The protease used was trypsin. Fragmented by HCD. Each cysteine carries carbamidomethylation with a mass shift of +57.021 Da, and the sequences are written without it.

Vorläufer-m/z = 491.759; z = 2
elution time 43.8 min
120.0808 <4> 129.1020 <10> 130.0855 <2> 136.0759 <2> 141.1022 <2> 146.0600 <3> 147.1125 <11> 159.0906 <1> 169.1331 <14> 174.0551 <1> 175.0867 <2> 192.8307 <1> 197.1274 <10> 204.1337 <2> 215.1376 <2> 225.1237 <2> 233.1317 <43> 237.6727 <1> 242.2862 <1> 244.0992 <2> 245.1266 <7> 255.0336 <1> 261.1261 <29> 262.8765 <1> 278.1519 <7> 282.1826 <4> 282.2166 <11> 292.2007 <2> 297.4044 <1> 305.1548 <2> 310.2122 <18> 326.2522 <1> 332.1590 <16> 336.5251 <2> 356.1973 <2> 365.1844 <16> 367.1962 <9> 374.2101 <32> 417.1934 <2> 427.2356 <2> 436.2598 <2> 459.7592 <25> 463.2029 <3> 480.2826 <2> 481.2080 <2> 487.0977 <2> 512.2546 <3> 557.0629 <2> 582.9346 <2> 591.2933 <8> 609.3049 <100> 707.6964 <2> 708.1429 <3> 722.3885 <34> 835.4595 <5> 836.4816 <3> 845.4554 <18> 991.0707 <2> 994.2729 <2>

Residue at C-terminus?
Lysine (K)

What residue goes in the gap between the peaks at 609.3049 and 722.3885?
Subtraction gives 113.0836, which matches the residue mass of leucine or isoleucine (L/I) (113.0841).

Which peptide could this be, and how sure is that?
1. M(ox)LIPFSMK [very strong, 99%]

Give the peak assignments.
120.0808	imm. F
129.1020	y(1)-H2O
130.0855	y(1)-NH3
147.1125	y(1)
197.1274	b(2)-CH4SO
233.1317	a(2)
245.1266	int(PF)
261.1261	b(2)
278.1519	y(2)
305.1548	y(5)^2
310.2122	b(3)-CH4SO
332.1590	int(PFS)
356.1973	b(3)-H2O
365.1844	y(3)
374.2101	b(3)
459.7592	parent-CH4SO^2
463.2029	int(PFSM)
512.2546	y(4)
591.2933	y(5)-H2O
609.3049	y(5)
722.3885	y(6)

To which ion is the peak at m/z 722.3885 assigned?
Ion: y(6). m/z: 722.3885. Corresponds to the last 6 residues (IPFSMK), charge 1+.

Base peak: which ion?
That peak, m/z 609.3049, is y(5): the last 5 residues (PFSMK), charge 1+.